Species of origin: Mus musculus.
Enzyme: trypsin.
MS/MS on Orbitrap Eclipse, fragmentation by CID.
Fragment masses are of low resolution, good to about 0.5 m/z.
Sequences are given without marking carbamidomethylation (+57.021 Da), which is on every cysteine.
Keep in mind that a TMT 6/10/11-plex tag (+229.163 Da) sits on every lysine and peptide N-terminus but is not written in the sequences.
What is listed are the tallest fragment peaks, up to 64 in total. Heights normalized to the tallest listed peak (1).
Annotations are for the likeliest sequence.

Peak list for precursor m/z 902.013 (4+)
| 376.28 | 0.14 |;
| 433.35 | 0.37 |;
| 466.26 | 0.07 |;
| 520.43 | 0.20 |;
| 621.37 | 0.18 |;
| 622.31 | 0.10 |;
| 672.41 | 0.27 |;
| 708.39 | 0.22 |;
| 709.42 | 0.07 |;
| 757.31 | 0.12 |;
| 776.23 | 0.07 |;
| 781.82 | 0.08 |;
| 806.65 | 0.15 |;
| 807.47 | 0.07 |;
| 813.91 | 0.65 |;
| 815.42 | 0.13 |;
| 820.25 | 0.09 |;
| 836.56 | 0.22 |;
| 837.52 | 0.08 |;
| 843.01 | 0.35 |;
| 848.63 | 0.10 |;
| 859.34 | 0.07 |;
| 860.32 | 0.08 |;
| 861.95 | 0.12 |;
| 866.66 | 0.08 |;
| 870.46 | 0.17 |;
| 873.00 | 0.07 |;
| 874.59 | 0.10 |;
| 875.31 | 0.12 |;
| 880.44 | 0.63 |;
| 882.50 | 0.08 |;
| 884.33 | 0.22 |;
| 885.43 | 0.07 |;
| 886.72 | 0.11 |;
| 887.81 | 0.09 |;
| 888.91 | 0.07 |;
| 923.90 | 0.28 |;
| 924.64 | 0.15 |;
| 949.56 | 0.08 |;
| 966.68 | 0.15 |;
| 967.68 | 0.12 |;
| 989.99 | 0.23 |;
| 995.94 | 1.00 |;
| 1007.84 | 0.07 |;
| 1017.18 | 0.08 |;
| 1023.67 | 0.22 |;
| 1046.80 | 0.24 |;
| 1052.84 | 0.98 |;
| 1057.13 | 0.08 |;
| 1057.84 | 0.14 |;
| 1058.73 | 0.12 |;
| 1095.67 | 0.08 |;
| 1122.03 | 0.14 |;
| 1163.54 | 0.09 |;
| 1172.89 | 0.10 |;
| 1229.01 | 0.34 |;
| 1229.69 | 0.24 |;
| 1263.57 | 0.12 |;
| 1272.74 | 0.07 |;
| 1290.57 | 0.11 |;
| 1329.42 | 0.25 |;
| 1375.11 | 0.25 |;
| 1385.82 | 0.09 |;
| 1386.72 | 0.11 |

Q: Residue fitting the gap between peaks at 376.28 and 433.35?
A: The spacing of 57.07 matches glycine (G), whose residue mass is 57.02.

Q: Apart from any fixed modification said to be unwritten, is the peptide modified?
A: No, none to report.

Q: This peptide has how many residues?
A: It has 30 residues.

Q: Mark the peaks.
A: 376.28: y1 | 433.35: y2 | 520.43: y3 | 621.37: y4 | 708.39: y5 | 836.56: y6 | 949.56: y7 | 1229.69: b9 | 806.65: b13++ | 1007.84: b17++ | 1057.13: b18++ | 1229.01: b21++ | 622.31: y4 isotope | 709.42: y5 isotope | 837.52: y6 isotope

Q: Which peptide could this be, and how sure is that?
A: SLSGKPGGSLGIVSNNSVETISLLQSTSGK - 0.99

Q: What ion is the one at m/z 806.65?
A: That peak, m/z 806.65, is b13++: the first 13 residues (SLSGKPGGSLGIV), charge 2+.